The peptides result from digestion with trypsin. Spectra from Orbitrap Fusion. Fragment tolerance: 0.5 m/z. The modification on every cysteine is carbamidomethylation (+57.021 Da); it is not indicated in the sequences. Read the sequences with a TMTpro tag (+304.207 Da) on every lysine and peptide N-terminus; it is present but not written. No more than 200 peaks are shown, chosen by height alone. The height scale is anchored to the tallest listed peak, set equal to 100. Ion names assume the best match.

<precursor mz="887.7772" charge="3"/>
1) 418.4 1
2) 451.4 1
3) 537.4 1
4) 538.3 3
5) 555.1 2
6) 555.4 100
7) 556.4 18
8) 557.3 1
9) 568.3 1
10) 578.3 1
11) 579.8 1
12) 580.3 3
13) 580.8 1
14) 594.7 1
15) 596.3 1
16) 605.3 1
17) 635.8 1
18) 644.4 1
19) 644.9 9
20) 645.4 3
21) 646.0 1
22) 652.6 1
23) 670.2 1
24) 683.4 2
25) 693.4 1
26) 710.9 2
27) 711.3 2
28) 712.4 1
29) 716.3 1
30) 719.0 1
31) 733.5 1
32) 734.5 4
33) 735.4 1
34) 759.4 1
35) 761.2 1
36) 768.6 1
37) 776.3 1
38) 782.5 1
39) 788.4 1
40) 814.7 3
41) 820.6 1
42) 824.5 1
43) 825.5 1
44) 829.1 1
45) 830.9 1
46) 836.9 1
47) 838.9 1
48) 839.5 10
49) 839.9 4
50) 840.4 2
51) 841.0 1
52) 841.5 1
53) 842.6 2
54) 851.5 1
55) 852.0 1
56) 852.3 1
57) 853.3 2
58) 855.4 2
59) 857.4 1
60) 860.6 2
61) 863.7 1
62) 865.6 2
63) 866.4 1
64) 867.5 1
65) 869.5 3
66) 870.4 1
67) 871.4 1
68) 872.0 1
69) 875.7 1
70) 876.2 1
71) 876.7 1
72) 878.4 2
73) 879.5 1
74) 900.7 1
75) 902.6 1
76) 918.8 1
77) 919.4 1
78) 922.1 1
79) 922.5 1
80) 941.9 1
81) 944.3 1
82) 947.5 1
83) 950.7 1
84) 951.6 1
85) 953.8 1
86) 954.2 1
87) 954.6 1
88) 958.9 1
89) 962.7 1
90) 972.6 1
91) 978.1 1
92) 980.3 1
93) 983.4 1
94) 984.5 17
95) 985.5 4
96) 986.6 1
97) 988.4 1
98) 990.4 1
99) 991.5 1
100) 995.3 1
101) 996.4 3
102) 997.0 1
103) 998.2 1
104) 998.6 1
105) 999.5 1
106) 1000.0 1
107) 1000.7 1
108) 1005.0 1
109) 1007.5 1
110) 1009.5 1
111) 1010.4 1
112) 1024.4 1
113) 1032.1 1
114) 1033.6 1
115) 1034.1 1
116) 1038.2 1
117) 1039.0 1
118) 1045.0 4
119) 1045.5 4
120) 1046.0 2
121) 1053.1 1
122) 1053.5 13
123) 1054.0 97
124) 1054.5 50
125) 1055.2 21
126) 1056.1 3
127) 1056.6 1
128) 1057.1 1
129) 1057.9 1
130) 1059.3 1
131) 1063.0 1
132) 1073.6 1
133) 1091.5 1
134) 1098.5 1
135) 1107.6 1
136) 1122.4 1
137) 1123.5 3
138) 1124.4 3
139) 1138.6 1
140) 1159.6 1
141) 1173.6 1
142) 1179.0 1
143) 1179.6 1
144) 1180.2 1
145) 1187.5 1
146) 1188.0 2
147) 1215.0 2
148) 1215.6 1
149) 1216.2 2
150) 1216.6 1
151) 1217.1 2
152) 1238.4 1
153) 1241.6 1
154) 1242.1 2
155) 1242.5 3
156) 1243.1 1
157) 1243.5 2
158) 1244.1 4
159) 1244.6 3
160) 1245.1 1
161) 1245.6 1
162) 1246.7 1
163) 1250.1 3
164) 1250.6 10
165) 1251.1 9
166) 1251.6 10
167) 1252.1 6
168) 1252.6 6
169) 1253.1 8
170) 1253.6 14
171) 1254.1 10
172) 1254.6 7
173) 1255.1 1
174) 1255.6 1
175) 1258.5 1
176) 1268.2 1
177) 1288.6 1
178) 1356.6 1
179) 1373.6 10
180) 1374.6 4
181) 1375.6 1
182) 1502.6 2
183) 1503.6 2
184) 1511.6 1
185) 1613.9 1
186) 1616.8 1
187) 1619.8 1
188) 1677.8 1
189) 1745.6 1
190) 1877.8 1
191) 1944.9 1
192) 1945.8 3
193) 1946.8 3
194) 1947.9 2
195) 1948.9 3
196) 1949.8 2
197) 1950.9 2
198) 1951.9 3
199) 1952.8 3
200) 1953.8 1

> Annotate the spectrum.
555.4 y5, 580.3 y8²⁺, 644.9 y9²⁺, 839.5 y12²⁺, 869.5 b5, 984.5 b6, 1373.6 b9, 1502.6 b10, 996.4 b12²⁺, 1054.0 b13²⁺, 1188.0 b16²⁺, 1244.1 b17²⁺, 538.3 y5-NH3, 1045.0 b13-H2O²⁺, 556.4 y5 isotope, 870.4 b5 isotope, 985.5 b6 isotope, 1374.6 b9 isotope, 1503.6 b10 isotope

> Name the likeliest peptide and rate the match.
GSFSWDNCDEGKDPAVIR (0.99)